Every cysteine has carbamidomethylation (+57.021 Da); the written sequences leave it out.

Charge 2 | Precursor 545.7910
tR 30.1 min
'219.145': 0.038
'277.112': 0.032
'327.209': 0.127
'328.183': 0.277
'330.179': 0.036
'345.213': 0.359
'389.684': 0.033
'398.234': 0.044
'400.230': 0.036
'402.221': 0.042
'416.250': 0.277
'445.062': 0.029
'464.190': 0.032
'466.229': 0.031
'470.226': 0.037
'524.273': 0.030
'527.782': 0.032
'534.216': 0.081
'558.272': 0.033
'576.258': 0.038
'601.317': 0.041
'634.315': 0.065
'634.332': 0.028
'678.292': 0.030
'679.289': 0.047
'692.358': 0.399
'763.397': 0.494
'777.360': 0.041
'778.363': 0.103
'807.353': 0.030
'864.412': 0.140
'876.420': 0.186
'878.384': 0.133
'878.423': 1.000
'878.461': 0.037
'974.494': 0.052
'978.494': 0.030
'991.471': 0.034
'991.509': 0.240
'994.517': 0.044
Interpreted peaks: y3 = 345.213, y4 = 416.250, y6 = 692.358, y7 = 763.397, y8 = 878.423, y9 = 991.509, b3 = 328.183
Proposed sequence: VLDAFEAPTK (0.99)
Elemental formula: C50H79N11O16
Calculated mass: 1089.5706 Da
Matched intensity: 63%
Cleavages seen: 6 of 9
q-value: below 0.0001
Protein: M14 peptidase-family protein (CCNA_01036, A0A0H3C6B8)
Organism: Caulobacter vibrioides
Observed mass: 1089.567 Da
Residues whose order the peaks leave open: F5-E6, P8-K10

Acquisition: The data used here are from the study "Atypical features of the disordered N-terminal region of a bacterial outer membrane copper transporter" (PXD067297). The sample was obtained from Caulobacter vibrioides NA1000. Recorded for this sample: strain: NA1000; medium: PYE. The digesting enzyme was trypsin. The peptides were measured on timsTOF Pro.